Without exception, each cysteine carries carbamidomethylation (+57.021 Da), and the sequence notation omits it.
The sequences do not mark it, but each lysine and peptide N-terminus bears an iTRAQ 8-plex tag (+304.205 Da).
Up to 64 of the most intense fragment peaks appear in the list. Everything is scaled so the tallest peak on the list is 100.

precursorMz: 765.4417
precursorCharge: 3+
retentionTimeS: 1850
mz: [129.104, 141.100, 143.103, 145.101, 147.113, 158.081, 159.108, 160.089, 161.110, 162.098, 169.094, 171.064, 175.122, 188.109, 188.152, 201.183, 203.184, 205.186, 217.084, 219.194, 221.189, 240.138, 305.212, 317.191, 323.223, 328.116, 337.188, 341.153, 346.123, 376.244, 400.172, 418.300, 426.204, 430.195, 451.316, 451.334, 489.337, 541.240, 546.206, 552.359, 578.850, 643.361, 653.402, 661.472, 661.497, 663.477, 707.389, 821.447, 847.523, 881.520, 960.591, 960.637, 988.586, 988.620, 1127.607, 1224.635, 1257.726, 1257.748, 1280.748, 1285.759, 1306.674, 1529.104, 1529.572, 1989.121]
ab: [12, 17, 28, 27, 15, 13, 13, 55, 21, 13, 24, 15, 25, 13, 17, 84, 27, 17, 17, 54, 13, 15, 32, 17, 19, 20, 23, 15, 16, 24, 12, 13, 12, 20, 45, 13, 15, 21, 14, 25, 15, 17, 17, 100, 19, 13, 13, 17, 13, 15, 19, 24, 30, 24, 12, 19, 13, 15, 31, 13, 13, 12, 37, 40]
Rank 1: ALRETLPAEQDLTTK (very strong)
Mods: only the fixed ones
Molecular formula: C86[13C]14H172N26[15N]2O32
Calculated monoisotopic mass: 2293.3103 Da
Error: -3.1 ppm
Cleavages seen: 10 of 14
Protein: Proteasome subunit alpha type-1 (Psma1, Q9R1P4)
Protein positions: 194-208
Order taken from the database: E4-L6, P7-A8, D11-L12
Fragment annotation:
m/z 451.316: y1
m/z 552.359: y2
m/z 653.402: y3
m/z 881.520: y5
m/z 376.244: b1
m/z 489.337: b2
m/z 323.223: b3 2+
m/z 988.620: b6
m/z 578.850: b8 2+
m/z 1285.759: b9
m/z 821.447: b12 2+
m/z 1257.748: a9
m/z 305.212: intact tag

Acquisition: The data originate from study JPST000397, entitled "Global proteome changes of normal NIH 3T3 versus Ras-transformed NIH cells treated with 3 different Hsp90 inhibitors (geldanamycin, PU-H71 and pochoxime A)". This sample is of Mus musculus origin. The sample: material: cultured fibroblast cells; time: 24 h treatment; medium: DMEM with 10% fetal bovine serum; mixed in run: normal NIH-3T3 and Ras-transformed NIH-3T3 cells treated with vehicle (DMSO), geldanamycin, PU-H71 or pochoxime A. The peptides come from proteins digested with trypsin. Instrument = TripleTOF 5600.